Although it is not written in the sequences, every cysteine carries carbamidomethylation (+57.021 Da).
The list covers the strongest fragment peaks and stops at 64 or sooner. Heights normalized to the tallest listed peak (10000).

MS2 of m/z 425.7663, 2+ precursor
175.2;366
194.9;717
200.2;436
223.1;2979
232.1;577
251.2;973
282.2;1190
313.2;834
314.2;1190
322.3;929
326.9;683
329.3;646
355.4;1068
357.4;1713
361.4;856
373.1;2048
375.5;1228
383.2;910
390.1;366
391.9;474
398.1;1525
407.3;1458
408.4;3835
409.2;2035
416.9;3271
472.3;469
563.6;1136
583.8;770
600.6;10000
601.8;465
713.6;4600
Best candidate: HLRALPK[Oxidation] (possible, 60%); or HIRTPVK (unlikely, 5%)
The evidence is split between these peptides.
Assignments (first sequence): 600.6 (y5), 713.6 (y6), 416.9 (prec-H2O^2), 223.1 (a2 or y4^2), 373.1 (y3), 357.4 (y6^2), 407.3 (b3), 355.4 (y3-H2O), 251.2 (b2), 601.8 (y5+i)

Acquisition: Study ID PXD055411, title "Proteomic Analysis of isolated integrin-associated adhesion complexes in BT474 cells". The sample was taken from Homo sapiens. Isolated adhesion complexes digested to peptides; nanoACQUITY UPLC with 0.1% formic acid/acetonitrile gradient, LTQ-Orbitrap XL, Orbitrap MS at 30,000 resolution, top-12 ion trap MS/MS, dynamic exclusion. Recorded for this sample: strain: BT474; material: isolated integrin-associated adhesion complexes. Expect fragment mass errors of up to 0.5 m/z.